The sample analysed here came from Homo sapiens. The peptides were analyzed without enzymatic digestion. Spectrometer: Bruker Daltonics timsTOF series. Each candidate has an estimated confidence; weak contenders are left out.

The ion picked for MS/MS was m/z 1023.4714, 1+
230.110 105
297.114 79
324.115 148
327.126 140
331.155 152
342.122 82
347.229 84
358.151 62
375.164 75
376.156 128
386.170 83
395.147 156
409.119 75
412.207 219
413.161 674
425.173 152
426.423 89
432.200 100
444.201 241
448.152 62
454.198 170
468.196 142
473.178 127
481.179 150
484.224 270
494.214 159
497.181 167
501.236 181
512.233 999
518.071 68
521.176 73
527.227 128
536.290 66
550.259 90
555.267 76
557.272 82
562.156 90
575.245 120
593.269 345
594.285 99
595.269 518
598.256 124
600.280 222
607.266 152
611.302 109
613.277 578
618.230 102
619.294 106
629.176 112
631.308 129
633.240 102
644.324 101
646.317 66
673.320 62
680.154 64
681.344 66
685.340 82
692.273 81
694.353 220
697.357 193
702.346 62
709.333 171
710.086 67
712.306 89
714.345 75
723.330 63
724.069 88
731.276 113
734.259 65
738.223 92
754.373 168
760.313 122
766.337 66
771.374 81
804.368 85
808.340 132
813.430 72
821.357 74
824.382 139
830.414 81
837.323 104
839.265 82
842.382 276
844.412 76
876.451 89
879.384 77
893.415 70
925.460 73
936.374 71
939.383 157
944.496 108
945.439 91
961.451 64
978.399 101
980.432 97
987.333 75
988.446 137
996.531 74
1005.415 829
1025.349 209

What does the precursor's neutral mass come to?
1022.464 Da, found by subtracting 1.00728 from the m/z and multiplying the difference by 1.

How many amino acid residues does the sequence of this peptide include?
It has 9 residues.

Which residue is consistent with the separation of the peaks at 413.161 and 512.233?
The step is 99.072; valine (V) has residue mass 99.068 and matches it.

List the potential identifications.
[Gln->pyro-Glu]-QETAVTQTY (90%)

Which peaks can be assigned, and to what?
331.155 -> internal TQT | 342.122 -> b3 | 395.147 -> b4-18 | 413.161 -> b4 | 494.214 -> b5-18 | 512.233 -> b5 | 594.285 -> y5-17 | 595.269 -> b6-18 | 611.302 -> y5 | 613.277 -> b6 | 723.330 -> b7-18 | 766.337 -> y7-17 | 824.382 -> b8-18 | 842.382 -> b8 | 1005.415 -> parent-18

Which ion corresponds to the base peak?
The ion at m/z 512.233 is b5, corresponding to the first 5 residues (QETAV), charge 1+.

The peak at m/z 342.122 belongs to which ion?
The peak at m/z 342.122 is b3: the first 3 residues (QET), charge 1+.

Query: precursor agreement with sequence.
By calculation the m/z is 1023.4629, which means an error of +8.3 ppm.

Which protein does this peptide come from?
Fibronectin (FN1, P02751), residues 343 to 351.